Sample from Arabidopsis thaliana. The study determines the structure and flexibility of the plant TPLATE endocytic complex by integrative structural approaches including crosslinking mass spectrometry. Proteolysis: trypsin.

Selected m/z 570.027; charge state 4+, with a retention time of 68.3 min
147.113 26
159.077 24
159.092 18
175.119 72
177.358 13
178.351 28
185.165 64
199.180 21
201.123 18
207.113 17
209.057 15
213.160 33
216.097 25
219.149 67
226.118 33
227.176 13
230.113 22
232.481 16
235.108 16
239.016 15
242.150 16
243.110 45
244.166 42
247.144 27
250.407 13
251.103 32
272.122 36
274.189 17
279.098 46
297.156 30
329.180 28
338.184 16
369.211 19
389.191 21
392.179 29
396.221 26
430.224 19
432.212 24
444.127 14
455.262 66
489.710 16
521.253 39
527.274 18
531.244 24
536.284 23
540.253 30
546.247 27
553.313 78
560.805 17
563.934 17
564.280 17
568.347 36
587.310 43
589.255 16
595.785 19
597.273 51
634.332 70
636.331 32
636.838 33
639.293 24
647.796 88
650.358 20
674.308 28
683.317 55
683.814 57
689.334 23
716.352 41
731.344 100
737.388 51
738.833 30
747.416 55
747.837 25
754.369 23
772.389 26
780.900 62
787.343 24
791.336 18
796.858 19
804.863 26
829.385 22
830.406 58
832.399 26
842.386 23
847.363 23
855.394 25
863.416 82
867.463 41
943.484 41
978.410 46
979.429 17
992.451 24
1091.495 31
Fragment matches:
- y1+ +R, 175.119
- y4+ +FH[Carbamidomethyl]A, 587.310
- y5+ +E, 716.352
- y6+ +F, 863.416
- y6++, 432.212
- y7+ +E, 992.451
- y8++ +S, 540.253
- y9++ +N, 597.273
- y10++ +T, 647.796
- y11++ +A, 683.317
- y12++ +E, 747.837
- y13++ +N, 804.863
- y14++ +T, 855.394
- b2+ +IV, 213.160
- b4+ +NQ, 455.262
- b5+ +L, 568.347
- y8-H2O++, 531.244
- y10-NH3++, 639.293
- y11-H2O++, 674.308
- y12-H2O++, 738.833
- a2+, 185.165
- int LTN, 329.180
- y11++ iso1, 683.814
Top hit: IVNQLTNEATNSEFEFH[Carbamidomethyl]AR (70%)
Measured neutral mass: 2276.079 Da